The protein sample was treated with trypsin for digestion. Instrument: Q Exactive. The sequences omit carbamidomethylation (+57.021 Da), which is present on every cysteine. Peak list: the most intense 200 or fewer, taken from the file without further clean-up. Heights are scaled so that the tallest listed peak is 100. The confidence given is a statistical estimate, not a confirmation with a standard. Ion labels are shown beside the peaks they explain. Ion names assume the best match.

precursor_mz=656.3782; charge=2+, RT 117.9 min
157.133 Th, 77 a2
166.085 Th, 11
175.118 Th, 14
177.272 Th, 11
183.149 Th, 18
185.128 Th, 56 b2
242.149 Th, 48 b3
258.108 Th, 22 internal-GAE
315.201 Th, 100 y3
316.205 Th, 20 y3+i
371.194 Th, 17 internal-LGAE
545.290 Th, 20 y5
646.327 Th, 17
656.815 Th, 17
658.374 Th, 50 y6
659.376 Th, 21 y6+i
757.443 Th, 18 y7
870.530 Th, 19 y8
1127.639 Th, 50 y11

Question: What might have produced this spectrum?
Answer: ALGAELVLTEPAK - near certain

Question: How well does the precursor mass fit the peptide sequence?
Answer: The mass error is -2.1 ppm, as the calculated m/z is 656.3796.

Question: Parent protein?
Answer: Cysteine synthase (cysK, Q9I0D3), residues 108 to 120.